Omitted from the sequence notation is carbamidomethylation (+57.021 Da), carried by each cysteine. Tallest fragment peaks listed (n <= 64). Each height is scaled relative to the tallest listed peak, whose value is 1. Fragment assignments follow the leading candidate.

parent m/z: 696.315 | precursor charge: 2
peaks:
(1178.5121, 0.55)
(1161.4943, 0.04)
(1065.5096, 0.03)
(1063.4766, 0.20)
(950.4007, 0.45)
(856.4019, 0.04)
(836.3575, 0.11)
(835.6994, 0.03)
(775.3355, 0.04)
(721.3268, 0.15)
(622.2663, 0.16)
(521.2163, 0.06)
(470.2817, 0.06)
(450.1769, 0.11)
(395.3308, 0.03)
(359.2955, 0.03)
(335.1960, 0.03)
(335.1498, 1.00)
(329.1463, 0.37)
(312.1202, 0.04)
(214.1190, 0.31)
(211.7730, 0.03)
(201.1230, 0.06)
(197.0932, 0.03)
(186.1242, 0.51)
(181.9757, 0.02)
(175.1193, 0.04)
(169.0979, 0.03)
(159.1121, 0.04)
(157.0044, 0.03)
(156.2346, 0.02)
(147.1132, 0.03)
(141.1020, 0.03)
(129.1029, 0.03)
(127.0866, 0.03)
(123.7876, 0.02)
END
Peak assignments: 175.1193 -> y1, 335.1498 -> y2, 450.1769 -> y3, 521.2163 -> y4, 622.2663 -> y5, 721.3268 -> y6, 836.3575 -> y7, 950.4007 -> y8, 1063.4766 -> y9, 1178.5121 -> y10, 214.1190 -> b2, 329.1463 -> b3, 1161.4943 -> y10-NH3, 197.0932 -> b2-NH3, 312.1202 -> b3-NH3, 186.1242 -> a2, 201.1230 -> internal-VT
Ranking:
1) NVDINDVTAN[+0.9840]CR [0.99]
Modified residues: deamidation on N10
Calculated monoisotopic mass: 1390.6147 Da
Intensity explained: 87%
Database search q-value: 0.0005
Measured neutral mass: 1390.615 Da

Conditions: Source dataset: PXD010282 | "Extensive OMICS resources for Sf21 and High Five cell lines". Organisms in this study: Spodoptera frugiperda and Trichoplusia ni. Conditions of this sample: strain: High Five; material: cells; extract: tryptic peptides, high pH reversed-phase prefractionated; method: MaxQuant Andromeda peak list, HCD FTMS. Digest: trypsin. Charge deconvolution was applied to those fragments whose charge was readable.